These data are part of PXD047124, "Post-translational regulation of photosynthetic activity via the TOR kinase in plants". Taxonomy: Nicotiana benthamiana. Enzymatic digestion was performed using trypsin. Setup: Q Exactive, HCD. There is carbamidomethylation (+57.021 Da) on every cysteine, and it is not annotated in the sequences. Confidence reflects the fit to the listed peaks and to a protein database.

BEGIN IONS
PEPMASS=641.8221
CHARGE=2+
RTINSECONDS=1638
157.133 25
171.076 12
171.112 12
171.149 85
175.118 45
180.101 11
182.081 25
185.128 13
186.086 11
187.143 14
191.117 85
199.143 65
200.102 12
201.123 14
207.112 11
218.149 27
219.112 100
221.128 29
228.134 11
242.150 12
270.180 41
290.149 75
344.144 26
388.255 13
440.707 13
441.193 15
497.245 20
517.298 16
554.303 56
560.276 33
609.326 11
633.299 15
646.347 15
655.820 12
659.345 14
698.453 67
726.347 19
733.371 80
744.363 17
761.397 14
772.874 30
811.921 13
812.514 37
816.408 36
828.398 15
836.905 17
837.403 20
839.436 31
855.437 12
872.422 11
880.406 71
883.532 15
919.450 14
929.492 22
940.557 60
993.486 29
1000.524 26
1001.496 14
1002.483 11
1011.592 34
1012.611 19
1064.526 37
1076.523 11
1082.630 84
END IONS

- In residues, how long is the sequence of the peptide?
  12 residues.

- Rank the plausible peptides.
  AFALM(+15.99)SEEGIAK
Certainty: high, 99%

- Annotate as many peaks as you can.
  191.117 a2 | 201.123 y2-17 | 218.149 y2 | 219.112 b2 | 242.150 int. GIA | 290.149 b3 | 388.255 y4 | 440.707 y8^2+ | 497.245 y9^2+ | 517.298 y5 | 633.299 parent-17^2+ | 733.371 y7 | 816.408 y8-64 | 880.406 y8 | 929.492 y9-64 | 993.486 y9 | 1000.524 y10-64 | 1001.496 b10-64 | 1064.526 y10
Another precursor seems to contribute: VVAAGANPVLITR (2+), giving 175.118 y1 | 199.143 b2 | 270.180 b3 | 698.453 y6 | 883.532 y8 | 940.557 y9 | 1011.592 y10 | 1082.630 y11